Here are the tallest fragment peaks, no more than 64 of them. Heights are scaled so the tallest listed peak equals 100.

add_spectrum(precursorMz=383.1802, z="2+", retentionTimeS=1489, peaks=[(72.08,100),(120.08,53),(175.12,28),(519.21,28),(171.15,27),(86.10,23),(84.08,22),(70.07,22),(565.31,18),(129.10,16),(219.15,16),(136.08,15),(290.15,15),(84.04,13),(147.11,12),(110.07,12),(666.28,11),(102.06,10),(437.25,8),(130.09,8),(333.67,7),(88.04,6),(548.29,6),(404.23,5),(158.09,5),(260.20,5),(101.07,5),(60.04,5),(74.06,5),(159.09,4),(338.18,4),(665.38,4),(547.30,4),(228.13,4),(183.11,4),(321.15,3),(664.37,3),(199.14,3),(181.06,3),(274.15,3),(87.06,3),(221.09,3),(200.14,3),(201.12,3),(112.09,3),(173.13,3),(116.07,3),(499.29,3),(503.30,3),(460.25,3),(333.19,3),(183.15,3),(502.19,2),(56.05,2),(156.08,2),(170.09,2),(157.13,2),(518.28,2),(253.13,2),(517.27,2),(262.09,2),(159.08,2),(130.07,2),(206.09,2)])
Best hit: VFGGDDR (confidence 95%)
Molecular formula: C32H48N10O12
Theoretical neutral mass: 764.3453 Da
Precursor mass error: +0.7 ppm
Matched intensity: 44%
Protein match: hydroxyacylglutathione hydrolase (MEDL_20157, A0A8S3RCX3)
Taxon: Mytilus edulis
Residues the ladder does not order: G3-D5
Matched peaks:
* 72.08 = imm(V)
* 120.08 = imm(F)
* 175.12 = y1
* 519.21 = y5
* 219.15 = a2
* 290.15 = y2
* 666.28 = y6
* 88.04 = imm(D)
* 158.09 = y1-NH3
* 112.09 = imm(R-NH3)
* 502.19 = y5-NH3

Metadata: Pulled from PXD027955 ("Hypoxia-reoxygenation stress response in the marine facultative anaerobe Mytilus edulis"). Sample organism: Mytilus edulis. Digestion: trypsin. These spectra were measured on Q Exactive.